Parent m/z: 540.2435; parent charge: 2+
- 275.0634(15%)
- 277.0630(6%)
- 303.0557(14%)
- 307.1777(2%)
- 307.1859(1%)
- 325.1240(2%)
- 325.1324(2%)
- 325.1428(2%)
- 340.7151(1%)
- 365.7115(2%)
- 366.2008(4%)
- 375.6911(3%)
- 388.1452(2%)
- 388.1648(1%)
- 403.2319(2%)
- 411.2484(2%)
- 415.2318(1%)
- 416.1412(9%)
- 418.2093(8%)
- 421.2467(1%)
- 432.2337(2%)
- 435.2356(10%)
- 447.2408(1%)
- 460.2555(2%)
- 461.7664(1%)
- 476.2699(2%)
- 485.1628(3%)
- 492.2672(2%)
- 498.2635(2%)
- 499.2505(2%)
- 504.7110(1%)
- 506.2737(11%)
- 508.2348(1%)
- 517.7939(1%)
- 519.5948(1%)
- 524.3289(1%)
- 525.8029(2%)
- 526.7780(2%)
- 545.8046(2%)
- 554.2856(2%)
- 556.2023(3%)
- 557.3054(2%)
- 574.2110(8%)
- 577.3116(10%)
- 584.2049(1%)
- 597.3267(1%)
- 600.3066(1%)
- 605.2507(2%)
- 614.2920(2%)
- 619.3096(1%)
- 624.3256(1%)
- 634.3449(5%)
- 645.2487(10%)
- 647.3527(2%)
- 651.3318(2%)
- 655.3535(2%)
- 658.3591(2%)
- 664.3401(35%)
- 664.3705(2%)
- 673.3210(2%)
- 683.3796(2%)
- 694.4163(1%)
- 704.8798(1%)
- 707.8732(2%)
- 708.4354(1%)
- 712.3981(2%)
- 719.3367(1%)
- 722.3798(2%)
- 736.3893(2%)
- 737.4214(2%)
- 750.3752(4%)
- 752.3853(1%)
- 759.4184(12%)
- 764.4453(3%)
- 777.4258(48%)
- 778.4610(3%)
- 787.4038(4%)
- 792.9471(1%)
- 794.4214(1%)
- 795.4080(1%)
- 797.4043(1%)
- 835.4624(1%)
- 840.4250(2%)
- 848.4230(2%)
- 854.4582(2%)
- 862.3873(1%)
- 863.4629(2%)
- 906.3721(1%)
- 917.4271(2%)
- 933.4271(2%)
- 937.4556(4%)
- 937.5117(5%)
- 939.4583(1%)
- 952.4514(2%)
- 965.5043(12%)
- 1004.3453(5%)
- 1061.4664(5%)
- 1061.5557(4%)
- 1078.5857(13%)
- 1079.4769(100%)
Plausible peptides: no confident match

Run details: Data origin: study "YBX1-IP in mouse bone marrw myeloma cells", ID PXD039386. Organism(s): Mus musculus. Experimental condition: material: bone marrow myeloma cells; treatment: immunoprecipitation with anti-YBX1 antibody; extract: YBX1 immunoprecipitate, in-gel trypsin digest. Cleaved with trypsin. Peptides were fragmented with CID and the spectra were recorded on Q Exactive HF.